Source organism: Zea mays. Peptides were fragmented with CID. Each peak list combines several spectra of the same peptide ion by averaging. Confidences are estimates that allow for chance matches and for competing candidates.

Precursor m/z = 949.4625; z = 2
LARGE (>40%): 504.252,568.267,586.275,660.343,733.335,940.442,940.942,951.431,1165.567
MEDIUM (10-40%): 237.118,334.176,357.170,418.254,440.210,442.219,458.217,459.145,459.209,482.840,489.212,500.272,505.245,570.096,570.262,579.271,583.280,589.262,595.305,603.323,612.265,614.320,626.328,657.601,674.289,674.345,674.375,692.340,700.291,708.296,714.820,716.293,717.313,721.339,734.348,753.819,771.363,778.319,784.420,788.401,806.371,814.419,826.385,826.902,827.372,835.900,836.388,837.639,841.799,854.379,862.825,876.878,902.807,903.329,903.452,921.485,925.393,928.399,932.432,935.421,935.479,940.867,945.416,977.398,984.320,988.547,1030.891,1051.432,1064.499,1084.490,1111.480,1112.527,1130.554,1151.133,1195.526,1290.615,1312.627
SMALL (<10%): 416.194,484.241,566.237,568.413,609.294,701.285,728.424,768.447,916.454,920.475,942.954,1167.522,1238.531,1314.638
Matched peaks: b3 357.170 | b4-H2O 440.210 | b4 458.217 | y4 504.252 | b5-H2O 568.267 | y10^2 583.280 | b5 586.275 | y5 603.323 | y6 660.343 | b6 733.335 | b6 iso1 734.348 | y13^2 771.363 | y7 788.401 | y14-H2O^2 826.385 | y8 935.479 | p-H2O^2 940.442 | p-NH3^2 940.942 | b8-H2O 945.416 | y9 1064.499 | y10 1165.567 | b10 1238.531 | y11 1312.627
Possible identities:
#1 DIQTQFTEFQGVEEVK 0.99
Calculated monoisotopic mass: 1896.9105 Da; Intensity explained: 41%; Backbone bonds with an ion: 10 of 15